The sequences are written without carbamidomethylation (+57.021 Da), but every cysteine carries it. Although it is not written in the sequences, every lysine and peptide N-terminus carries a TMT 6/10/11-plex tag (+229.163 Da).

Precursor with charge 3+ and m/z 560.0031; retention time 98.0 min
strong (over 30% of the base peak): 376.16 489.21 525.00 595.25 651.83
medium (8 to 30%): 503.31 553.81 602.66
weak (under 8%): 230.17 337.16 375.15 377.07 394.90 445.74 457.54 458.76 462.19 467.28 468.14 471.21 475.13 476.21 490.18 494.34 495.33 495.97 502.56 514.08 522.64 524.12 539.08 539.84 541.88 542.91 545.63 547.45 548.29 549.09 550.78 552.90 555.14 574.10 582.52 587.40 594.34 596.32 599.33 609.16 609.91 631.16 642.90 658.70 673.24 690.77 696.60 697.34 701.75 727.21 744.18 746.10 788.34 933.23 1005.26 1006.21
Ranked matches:
  GVQVNYDLALK, 98%
Formula: C71[13C]8H130N16[15N]2O21
Calculated mass: 1676.9867 Da
Share of listed intensity explained: 65%
Backbone bonds with an ion: 7 of 10
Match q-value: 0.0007
Organism: Mus musculus
Measured neutral mass: 1676.987 Da
Residues whose order the peaks leave open: V2-Q3, V4-N5, L8-A9
Annotation: 376.16 -> y1; 489.21 -> y2; 696.60 -> y10^2; 514.08 -> b3; 727.21 -> b5; 445.74 -> b6^2; 1005.26 -> b7; 503.31 -> b7^2; 595.25 -> b9^2; 651.83 -> b10^2; 550.78 -> b8-H2O^2; 642.90 -> b10-H2O^2; 553.81 -> precursor-H2O^3; 377.07 -> y1 isotope; 490.18 -> y2 isotope; 1006.21 -> b7 isotope

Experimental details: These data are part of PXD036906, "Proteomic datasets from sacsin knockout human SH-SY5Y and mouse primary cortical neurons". The sample analysed here came from Mus musculus. Protease: trypsin. Fragmentation technique: CID. Low-resolution MS/MS; allow 0.5 m/z on fragment masses.